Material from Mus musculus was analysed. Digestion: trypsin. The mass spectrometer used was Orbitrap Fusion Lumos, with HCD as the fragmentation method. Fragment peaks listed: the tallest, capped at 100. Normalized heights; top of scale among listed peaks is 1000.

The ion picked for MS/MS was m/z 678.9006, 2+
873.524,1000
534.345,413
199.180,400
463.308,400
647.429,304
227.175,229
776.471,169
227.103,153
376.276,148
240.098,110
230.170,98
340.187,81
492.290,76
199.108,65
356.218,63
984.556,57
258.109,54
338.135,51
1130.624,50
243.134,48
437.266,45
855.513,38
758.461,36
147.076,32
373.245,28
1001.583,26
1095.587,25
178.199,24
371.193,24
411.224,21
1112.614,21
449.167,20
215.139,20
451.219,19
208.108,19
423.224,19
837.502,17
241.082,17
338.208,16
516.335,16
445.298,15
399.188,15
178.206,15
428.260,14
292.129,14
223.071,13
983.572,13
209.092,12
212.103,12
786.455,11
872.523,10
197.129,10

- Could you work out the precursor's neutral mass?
  The m/z less the proton mass (1.00728), all multiplied by 2, is 1355.787 Da.

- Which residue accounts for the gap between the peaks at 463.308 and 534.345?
  With a residue mass of 71.037, alanine (A) matches the gap of 71.037.

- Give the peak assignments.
  376.276 -> y1+ +K[TMT6plex], 463.308 -> y2+ +S, 534.345 -> y3+ +A, 647.429 -> y4+ +L, 776.471 -> y5+ +E, 873.524 -> y6+ +P, 437.266 -> y6++, 1001.583 -> y7+ +Q, 1130.624 -> y8+ +E, 227.175 -> b2+ +LI, 356.218 -> b3+ +E, 445.298 -> y2-H2O+, 516.335 -> y3-H2O+, 758.461 -> y5-H2O+, 855.513 -> y6-H2O+, 428.260 -> y6-H2O++, 983.572 -> y7-H2O+, 984.556 -> y7-NH3+, 492.290 -> y7-H2O++, 1112.614 -> y8-H2O+, 338.208 -> b3-H2O+, 199.180 -> a2+, 199.108 -> int PE-CO, 209.092 -> int PE-H2O, 215.139 -> int IE-CO, 227.103 -> int PE, 240.098 -> int EQ-H2O, 243.134 -> int IE, 258.109 -> int EQ, 340.187 -> int PEL, 371.193 -> int IEQ, 411.224 -> int PELA, 230.170 -> whole tag

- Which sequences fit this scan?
  LIEQPELASK[TMT6plex]
Est. probability: 0.99

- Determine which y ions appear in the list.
  y1, y2, y3, y4, y5, y6, y7 and y8.

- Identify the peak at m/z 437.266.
  At m/z 437.266: y6++, corresponding to the last 6 residues (PELASK), charge 2+.

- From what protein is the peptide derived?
  Dihydrofolate reductase (Dhfr, P00375), residues 100 to 109.

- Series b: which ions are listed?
  b2 and b3.